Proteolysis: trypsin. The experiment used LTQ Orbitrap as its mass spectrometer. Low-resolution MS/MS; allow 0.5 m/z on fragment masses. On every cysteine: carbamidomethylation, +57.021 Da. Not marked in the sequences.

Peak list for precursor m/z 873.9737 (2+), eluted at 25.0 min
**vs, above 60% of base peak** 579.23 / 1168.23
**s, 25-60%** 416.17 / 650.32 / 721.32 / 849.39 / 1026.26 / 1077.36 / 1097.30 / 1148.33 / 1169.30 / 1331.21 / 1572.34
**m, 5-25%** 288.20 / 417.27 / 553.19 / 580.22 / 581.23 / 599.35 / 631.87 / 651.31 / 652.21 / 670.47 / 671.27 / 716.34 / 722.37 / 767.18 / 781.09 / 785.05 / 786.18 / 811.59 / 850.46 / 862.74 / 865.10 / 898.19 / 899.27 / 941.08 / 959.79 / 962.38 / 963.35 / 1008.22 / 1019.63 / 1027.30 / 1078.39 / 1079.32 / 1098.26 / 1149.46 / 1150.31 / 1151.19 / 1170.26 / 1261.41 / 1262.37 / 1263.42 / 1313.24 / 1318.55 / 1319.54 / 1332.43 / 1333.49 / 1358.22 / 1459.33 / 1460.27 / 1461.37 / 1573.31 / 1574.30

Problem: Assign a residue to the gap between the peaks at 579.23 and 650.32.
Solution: Here the gap is 71.09, a match for alanine (A) with its residue mass of 71.04.

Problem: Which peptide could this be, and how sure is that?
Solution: VSELGLADLQAAYQLR
Confidence: firm, 99%
Other candidates: none

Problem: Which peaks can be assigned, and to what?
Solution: 416.17 [y3+]; 417.27 [y3+ isotope]; 579.23 [y4+]; 580.22 [y4+ isotope]; 599.35 [b6+]; 650.32 [y5+]; 651.31 [y5+ isotope]; 716.34 [y13++]; 721.32 [y6+]; 722.37 [y6+ isotope]; 767.18 [b8-H2O+]; 781.09 [y14++]; 785.05 [b8+]; 786.18 [b8+ isotope]; 849.39 [y7+]; 850.46 [y7+ isotope]; 898.19 [b9+]; 899.27 [b9+ isotope]; 962.38 [y8+]; 963.35 [y8+ isotope]; 1008.22 [b10-H2O+]; 1026.26 [b10+]; 1027.30 [b10+ isotope]; 1077.36 [y9+]; 1078.39 [y9+ isotope]; 1097.30 [b11+]; 1098.26 [b11+ isotope]; 1148.33 [y10+]; 1149.46 [y10+ isotope]; 1168.23 [b12+]; 1169.30 [b12+ isotope]; 1261.41 [y11+]; 1318.55 [y12+]; 1319.54 [y12+ isotope]; 1331.21 [b13+]; 1459.33 [b14+]; 1460.27 [b14+ isotope]

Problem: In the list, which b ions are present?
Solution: b6, b8, b9, b10, b11, b12, b13 and b14.